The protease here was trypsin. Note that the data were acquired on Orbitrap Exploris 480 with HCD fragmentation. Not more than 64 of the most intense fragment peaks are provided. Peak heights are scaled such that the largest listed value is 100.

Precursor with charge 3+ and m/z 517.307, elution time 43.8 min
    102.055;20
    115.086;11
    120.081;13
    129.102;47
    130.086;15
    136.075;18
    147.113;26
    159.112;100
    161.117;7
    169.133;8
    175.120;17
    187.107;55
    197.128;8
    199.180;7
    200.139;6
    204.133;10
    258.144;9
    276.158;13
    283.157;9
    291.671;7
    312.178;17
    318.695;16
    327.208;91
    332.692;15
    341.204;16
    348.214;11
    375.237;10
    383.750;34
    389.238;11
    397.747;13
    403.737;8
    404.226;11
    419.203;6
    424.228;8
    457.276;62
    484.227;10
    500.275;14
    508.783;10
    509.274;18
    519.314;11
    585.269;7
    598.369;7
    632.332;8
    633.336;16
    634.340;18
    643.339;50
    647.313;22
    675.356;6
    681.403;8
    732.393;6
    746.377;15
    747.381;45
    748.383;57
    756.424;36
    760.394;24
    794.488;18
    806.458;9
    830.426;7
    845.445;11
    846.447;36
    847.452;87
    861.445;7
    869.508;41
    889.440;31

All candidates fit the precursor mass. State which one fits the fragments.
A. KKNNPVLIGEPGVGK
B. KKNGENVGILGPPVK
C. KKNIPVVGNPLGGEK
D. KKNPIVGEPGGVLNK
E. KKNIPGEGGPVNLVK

Option A. A count of matched b and y ions gives 12 for A, 2 for B, 3 for C, 2 for D and 2 for E.

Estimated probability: 99%
Peak assignments: 102.055 imm. E; 129.102 b2^2; 130.086 y1-NH3; 147.113 y1; 187.107 y2-NH3; 204.133 y2; 283.157 b5-NH3^2; 291.671 b5^2; 332.692 b6-NH3^2; 341.204 b6^2; 389.238 b7-NH3^2; 397.747 b7^2; 457.276 y5; 643.339 y7; 681.403 b6; 756.424 y8; 794.488 b7; 869.508 y9
Looks chimeric with: SVVNDIQTR, 2+, precursor 516.28. Ions: 175.120 y1; 404.226 y3; 632.332 y5; 746.377 y6; 845.445 y7